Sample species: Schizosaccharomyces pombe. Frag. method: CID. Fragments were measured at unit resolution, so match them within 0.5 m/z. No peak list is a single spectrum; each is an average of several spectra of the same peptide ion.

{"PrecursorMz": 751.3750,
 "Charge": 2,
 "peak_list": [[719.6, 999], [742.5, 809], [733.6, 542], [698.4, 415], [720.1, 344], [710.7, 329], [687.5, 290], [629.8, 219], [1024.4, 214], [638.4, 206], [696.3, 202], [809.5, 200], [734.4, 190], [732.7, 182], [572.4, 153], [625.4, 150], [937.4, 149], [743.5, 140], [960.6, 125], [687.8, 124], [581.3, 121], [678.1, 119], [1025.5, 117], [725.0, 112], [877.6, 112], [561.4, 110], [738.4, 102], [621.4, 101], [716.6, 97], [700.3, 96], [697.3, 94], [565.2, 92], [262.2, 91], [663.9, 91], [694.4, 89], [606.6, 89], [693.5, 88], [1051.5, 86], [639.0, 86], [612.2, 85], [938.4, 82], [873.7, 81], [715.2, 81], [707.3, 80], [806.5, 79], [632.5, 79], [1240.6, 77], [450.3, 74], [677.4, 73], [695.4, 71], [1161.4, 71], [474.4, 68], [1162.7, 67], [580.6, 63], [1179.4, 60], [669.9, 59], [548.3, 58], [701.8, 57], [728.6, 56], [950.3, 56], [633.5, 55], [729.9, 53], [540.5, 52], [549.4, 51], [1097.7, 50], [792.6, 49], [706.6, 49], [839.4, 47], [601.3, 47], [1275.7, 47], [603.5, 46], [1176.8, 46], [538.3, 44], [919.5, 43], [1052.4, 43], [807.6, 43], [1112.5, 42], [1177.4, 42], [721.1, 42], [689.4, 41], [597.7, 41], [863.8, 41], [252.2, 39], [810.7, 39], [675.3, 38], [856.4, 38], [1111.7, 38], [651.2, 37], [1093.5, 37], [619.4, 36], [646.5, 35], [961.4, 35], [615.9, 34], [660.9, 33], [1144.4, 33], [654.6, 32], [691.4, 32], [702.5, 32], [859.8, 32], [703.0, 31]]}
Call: ILNHSQIASM[+15.9949]ESR
Assignment confidence: 99%
Alternative assignments: n/a
PTMs: oxidation on M10 | Monoisotopic mass: 1500.7355 Da
Explained peaks:
ion	m/z
y2	262.2
a4	450.3
y4	538.3
b5-NH3	548.3
b5	565.2
y10^2+	581.3
y5	625.4
y11^2+	638.4
b6	693.5
y6	696.3
y6 isotope	697.3
precursor-H2O^2+	742.5
b7	806.5
b7 isotope	807.6
y7	809.5
b8	877.6
y8-H2O	919.5
y8	937.4
y8 isotope	938.4
y9	1024.4
y9 isotope	1025.5
b10-H2O	1093.5
b10	1111.7
b11	1240.6
y11	1275.7